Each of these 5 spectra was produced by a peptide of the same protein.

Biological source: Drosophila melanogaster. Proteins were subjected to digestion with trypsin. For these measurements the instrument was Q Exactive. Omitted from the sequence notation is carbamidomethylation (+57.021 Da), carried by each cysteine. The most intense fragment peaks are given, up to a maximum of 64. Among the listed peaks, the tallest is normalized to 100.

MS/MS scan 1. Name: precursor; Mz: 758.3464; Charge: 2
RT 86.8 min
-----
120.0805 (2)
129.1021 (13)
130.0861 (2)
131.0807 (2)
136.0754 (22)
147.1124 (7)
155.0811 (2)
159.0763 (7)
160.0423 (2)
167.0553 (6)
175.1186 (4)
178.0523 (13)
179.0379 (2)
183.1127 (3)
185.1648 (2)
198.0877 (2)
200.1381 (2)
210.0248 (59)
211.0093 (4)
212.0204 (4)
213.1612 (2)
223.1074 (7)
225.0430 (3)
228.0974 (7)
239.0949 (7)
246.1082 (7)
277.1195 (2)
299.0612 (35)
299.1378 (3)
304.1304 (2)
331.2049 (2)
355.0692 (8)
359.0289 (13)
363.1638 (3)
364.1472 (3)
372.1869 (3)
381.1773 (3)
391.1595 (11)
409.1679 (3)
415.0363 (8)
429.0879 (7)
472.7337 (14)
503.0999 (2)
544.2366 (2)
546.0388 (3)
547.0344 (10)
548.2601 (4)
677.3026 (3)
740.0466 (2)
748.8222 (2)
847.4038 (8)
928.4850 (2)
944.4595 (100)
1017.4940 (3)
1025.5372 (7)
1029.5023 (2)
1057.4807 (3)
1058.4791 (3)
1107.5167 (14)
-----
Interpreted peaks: y9 at 944.4595, Y immonium at 136.0754, y9++ at 472.7337, y10 at 1107.5167, b4-H2O at 391.1595, y8 at 847.4038, b3 at 246.1082, b2 at 159.0763, b3-H2O at 228.0974, y1 at 175.1186, y5 at 548.2601, b4 at 409.1679, a4 at 381.1773, y6 at 677.3026, y3 at 331.2049, internal PG at 155.0811, a2 at 131.0807
Possible peptides:
1) SASYYPGIEGCGVR [99%]

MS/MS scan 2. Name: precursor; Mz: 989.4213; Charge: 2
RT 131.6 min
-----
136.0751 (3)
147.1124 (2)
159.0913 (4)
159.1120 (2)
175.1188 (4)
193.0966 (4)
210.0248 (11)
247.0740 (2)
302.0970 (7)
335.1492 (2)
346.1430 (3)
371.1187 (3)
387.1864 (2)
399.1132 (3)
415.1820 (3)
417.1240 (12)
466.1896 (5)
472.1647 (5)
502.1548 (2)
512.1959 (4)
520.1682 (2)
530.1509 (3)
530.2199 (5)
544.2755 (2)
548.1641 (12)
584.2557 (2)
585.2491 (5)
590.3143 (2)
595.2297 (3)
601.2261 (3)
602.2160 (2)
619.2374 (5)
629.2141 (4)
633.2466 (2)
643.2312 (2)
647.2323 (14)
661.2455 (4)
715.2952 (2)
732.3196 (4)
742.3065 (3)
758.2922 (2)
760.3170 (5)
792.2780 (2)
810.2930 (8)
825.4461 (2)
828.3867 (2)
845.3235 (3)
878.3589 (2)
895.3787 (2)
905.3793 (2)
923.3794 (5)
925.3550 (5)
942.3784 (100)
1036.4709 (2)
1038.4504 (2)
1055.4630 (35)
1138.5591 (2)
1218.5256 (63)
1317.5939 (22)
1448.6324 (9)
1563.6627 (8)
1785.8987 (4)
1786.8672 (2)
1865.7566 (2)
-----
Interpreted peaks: y7 at 942.3784, y9 at 1218.5256, y8 at 1055.4630, y10 at 1317.5939, internal N[Deamidated]GED at 417.1240, y11 at 1448.6324, y12 at 1563.6627, internal N[Deamidated]GE at 302.0970, b8 at 923.3794, y3 at 466.1896, y7-NH3 at 925.3550, b7 at 760.3170, b5-H2O at 512.1959, a7 at 732.3196, y1 at 175.1188, b6 at 661.2455, Y immonium at 136.0751, internal DMV at 346.1430, y6 at 845.3235, b4 at 415.1820, y4 at 595.2297, b7-H2O at 742.3065, y5 at 758.2922, a8 at 895.3787, internal DM at 247.0740, b9 at 1036.4709, a4 at 387.1864, y2 at 335.1492
Possible peptides:
1) IN[Deamidated]GEDMVYLPSYEMCR [95%]

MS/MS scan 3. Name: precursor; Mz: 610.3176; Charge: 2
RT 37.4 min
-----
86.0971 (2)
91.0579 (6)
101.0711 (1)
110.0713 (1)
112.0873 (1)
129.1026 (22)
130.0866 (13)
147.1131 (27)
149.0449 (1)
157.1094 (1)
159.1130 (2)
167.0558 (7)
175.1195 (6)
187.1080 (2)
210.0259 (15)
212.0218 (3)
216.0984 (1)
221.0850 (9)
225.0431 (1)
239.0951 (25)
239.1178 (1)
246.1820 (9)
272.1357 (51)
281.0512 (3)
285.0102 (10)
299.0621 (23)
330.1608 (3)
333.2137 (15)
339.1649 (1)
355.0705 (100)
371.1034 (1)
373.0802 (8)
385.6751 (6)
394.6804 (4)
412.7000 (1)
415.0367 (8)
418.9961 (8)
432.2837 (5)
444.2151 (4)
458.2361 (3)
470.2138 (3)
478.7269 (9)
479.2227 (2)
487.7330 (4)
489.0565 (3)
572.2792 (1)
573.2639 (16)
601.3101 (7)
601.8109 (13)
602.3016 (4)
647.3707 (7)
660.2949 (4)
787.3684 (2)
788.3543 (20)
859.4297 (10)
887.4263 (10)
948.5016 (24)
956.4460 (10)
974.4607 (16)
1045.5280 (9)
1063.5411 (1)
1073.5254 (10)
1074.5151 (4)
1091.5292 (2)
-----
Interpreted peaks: b2 at 272.1357, y1 at 147.1131, y9 at 948.5016, y1-H2O at 129.1026, b7 at 788.3543, b9 at 974.4607, b5 at 573.2639, y3 at 333.2137, y1-NH3 at 130.0866, parent-NH3++ at 601.8109, b9-H2O at 956.4460, b10 at 1073.5254, a8 at 859.4297, b8 at 887.4263, y2 at 246.1820, b9-H2O++ at 478.7269, y10-H2O at 1045.5280, parent-H2O++ at 601.3101, y6 at 647.3707, b7-H2O++ at 385.6751, y4 at 432.2837, b7++ at 394.6804, b8++ at 444.2151, b6 at 660.2949, b9++ at 487.7330, b4 at 458.2361, b9-NH3++ at 479.2227, internal SV-CO at 159.1130, internal SV at 187.1080, Q immonium at 101.0711, R-NH3 immonium at 112.0873, internal SQ at 216.0984
Possible peptides:
1) RN[Deamidated]SVDSQVSVK [99%]

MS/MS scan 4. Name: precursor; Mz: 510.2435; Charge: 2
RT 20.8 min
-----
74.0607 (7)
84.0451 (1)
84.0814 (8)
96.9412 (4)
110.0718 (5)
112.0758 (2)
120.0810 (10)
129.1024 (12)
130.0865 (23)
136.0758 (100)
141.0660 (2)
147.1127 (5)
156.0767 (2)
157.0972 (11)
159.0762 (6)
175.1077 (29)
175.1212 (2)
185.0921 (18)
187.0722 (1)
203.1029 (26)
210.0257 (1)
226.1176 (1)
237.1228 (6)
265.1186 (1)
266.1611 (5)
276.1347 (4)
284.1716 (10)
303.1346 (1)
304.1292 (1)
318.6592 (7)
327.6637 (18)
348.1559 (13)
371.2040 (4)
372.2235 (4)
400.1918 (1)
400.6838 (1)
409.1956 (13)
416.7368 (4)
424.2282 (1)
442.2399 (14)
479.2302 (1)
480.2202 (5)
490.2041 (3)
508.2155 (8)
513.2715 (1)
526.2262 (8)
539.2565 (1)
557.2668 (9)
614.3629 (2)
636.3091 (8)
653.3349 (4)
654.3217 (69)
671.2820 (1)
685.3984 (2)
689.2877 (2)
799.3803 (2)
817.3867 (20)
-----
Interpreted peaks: Y immonium at 136.0758, y6 at 654.3217, a2 at 175.1077, b2 at 203.1029, y1-NH3 at 130.0865, y7 at 817.3867, y6++ at 327.6637, b2-H2O at 185.0921, y4 at 442.2399, y7++ at 409.1956, b3-H2O at 348.1559, y1-H2O at 129.1024, y2 at 284.1716, y5 at 557.2668, internal PN[Deamidated]ASH at 508.2155, y6-H2O at 636.3091, K-NH3 immonium at 84.0814, a1 at 74.0607, y6-H2O++ at 318.6592, internal TY-CO at 237.1228, internal AS at 159.0762, y1 at 147.1127, H immonium at 110.0718, y2-H2O at 266.1611, y3 at 371.2040, y7-H2O at 799.3803, internal AS-H2O at 141.0660, y7-H2O++ at 400.1918, y4-H2O at 424.2282, y5-H2O at 539.2565, internal N[Deamidated]A at 187.0722, y7-NH3++ at 400.6838, internal TY at 265.1186
Possible peptides:
1) TTYPN[Deamidated]ASHK [99%]

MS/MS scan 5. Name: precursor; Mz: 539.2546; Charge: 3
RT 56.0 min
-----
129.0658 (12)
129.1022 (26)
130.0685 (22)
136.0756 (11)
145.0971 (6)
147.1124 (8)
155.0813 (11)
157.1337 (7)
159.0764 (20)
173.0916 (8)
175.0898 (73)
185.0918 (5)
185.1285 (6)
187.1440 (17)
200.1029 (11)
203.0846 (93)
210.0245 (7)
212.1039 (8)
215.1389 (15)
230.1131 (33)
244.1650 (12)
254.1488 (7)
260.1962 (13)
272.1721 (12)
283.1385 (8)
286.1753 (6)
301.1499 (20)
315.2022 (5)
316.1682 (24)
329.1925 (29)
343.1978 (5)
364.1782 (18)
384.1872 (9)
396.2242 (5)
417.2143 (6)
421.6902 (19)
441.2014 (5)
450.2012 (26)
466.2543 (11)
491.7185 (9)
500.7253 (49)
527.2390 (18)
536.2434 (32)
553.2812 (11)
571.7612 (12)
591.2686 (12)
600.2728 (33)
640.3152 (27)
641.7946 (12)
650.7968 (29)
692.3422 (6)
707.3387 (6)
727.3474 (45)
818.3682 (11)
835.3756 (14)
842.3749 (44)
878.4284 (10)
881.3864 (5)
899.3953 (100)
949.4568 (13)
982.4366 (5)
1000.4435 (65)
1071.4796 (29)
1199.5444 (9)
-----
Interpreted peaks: y9 at 899.3953, b2 at 203.0846, a2 at 175.0898, y10 at 1000.4435, y10++ at 500.7253, y7 at 727.3474, y8 at 842.3749, internal TGA at 230.1131, y13++ at 600.2728, y11++ at 536.2434, y14++ at 650.7968, y3 at 329.1925, y11 at 1071.4796, y6 at 640.3152, y9++ at 450.2012, b3 at 316.1682, internal TGAA at 301.1499, internal TG at 159.0764, y8++ at 421.6902, y11-H2O++ at 527.2390, y7++ at 364.1782, internal LT-CO at 187.1440, internal LT at 215.1389, y12++ at 571.7612, y14-H2O++ at 641.7946, y13-H2O++ at 591.2686, y2 at 272.1721, internal GA at 129.0658, y5 at 553.2812, y4 at 466.2543, internal GP at 155.0813, internal GAA at 200.1029, y13 at 1199.5444, y10-H2O++ at 491.7185, internal AT at 173.0916, internal TGA-H2O at 212.1039, internal AL-CO at 157.1337, y15++ at 707.3387, internal AT-CO at 145.0971, b4 at 417.2143, internal ALT at 286.1753, internal AL at 185.1285, internal ALTG at 343.1978, y10-H2O at 982.4366, y9-H2O at 881.3864
Possible peptides:
1) MALTGAATGN[Deamidated]SSSHGPR [99%]

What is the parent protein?
Protein smoothened (smo, P91682).

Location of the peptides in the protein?
INGEDMVYLPSYEMCR (158-173), SASYYPGIEGCGVR (228-241), MALTGAATGNSSSHGPR (648-664), RNSVDSQVSVK (685-695), TTYPNASHK (754-762).

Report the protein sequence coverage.
A total of 67 of 1036 residues (6%).